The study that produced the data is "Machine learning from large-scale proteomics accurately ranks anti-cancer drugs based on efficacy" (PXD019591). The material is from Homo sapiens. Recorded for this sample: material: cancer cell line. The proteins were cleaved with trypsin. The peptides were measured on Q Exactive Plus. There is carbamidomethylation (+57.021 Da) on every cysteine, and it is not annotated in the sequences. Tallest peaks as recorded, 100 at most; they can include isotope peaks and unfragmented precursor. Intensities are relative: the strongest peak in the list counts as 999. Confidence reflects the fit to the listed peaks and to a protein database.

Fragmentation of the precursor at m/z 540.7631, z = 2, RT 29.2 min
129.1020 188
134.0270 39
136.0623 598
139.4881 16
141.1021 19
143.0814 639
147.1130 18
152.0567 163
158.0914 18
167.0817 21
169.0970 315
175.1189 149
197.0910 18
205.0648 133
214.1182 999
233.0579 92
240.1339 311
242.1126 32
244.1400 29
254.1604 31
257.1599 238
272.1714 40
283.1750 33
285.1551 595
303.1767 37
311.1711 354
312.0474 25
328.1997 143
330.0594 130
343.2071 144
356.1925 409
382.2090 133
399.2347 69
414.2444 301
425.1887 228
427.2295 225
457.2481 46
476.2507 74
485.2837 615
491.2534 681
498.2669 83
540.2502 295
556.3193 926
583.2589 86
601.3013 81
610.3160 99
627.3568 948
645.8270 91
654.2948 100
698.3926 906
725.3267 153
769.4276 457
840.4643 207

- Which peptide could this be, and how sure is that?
  AAAAAAAAAVS[Phospho]R
ID confidence: firm
Next best: none

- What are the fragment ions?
  143.0814  b2
158.0914  y1-NH3
175.1189  y1
214.1182  b3
244.1400  y2-H3PO4
257.1599  a4
285.1551  b4
328.1997  a5
343.2071  y3-H3PO4
356.1925  b5
399.2347  a6
414.2444  y4-H3PO4
427.2295  b6
485.2837  y5-H3PO4
498.2669  b7
556.3193  y6-H3PO4
583.2589  y5
627.3568  y7-H3PO4
654.2948  y6
698.3926  y8-H3PO4
725.3267  y7
769.4276  y9-H3PO4
840.4643  y10-H3PO4

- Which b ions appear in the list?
  b2, b3, b4, b5, b6 and b7.

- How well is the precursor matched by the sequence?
  Error in ppm: -0.8 (calculated m/z 540.7635).

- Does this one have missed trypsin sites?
  It has none.

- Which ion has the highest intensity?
  m/z 214.1182 corresponds to b3, i.e. the first 3 residues (AAA), charge 1+.